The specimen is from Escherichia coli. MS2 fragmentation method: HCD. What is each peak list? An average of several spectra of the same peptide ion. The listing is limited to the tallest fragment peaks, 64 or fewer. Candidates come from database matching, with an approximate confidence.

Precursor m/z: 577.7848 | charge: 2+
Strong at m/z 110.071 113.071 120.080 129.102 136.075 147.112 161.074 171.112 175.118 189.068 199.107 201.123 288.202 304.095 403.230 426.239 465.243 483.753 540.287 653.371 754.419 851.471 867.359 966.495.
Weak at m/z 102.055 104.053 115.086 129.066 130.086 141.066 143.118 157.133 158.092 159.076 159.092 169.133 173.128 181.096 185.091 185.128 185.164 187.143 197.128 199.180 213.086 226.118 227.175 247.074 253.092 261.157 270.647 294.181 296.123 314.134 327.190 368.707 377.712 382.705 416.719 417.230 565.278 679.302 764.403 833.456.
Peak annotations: 175.118 = y1; 288.202 = y2; 403.230 = y3; 540.287 = y4; 653.371 = y5; 327.190 = y5++; 754.419 = y6; 377.712 = y6++; 851.471 = y7; 426.239 = y7++; 966.495 = y8; 483.753 = y8++; 189.068 = b2; 304.095 = b3; 867.359 = b8; 158.092 = y1-NH3; 368.707 = y6-H2O++; 833.456 = y7-H2O; 417.230 = y7-H2O++; 161.074 = a2; 171.112 = int. PT-CO; 181.096 = int. PT-H2O; 185.091 = int. DP-CO; 199.107 = int. PT; 213.086 = int. DP; 247.074 = int. MD; 253.092 = int. HD; 296.123 = int. DPT-H2O; 314.134 = int. DPT; 104.053 = immonium M; 110.071 = immonium H
Assignment: GMDPTIHDIR [high]
Modifications: none
Elemental formula: C48H79N15O16S
Calculated mass: 1153.5550 Da
Share of listed intensity explained: 64%
Backbone bonds with an ion: 8 of 9
Protein's organism: Escherichia coli
Residues the ladder does not order: G1-M2